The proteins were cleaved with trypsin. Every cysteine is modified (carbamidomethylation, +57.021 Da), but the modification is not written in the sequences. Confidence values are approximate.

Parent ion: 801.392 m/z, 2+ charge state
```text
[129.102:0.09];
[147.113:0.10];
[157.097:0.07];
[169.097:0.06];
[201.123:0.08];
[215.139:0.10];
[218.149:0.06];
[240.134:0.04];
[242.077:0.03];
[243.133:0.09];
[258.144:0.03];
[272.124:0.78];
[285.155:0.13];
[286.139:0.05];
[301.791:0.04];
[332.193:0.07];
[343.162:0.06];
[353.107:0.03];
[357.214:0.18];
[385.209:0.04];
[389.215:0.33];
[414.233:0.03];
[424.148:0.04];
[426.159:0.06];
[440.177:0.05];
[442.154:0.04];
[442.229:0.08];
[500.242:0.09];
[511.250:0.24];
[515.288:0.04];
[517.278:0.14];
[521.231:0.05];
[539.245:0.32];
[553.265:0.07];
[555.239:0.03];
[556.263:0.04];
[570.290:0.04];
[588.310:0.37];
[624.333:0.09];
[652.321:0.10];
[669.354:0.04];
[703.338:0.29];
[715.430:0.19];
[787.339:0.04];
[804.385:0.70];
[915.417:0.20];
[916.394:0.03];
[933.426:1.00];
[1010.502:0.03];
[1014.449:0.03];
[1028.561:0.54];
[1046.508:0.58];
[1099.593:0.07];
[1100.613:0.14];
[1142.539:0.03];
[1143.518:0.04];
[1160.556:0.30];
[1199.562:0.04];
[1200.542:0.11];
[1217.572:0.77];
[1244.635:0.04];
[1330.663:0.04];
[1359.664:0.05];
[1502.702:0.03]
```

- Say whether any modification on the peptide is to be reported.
  None.

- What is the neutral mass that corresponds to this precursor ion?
  1600.769 Da, which is the difference m/z − 1.00728 multiplied by 2.

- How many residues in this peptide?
  16 residues long.

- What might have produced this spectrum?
  VGDLGNLETDAQGNAK
How sure: 99%

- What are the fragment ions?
  - 129.10: a2
- 147.11: y1
- 157.10: b2
- 201.12: y2-NH3
- 215.14: int LE-CO
- 218.15: y2
- 243.13: int LE
- 272.12: b3
- 285.16: int LGN
- 286.14: int GDL
- 332.19: y3
- 343.16: int GDLG
- 357.21: a4
- 385.21: b4
- 389.22: y4
- 414.23: a5
- 442.23: b5
- 500.24: y5-NH3
- 517.28: y5
- 539.25: b6-NH3
- 588.31: y6
- 652.32: b7-NH3
- 669.35: b7
- 703.34: y7
- 804.39: y8
- 915.42: y9-H2O
- 916.39: y9-NH3
- 933.43: y9
- 1046.51: y10
- 1142.54: y11-H2O
- 1143.52: y11-NH3
- 1160.56: y11
- 1199.56: y12-H2O
- 1200.54: y12-NH3
- 1217.57: y12
- 1330.66: y13
- 1502.70: y15

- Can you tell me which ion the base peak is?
  The peak at m/z 933.426 is assigned to y9, which represents the last 9 residues (ETDAQGNAK), charge 1+.

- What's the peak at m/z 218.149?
  m/z 218.149 is y2: the last 2 residues (AK), charge 1+.

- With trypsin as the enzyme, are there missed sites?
  None.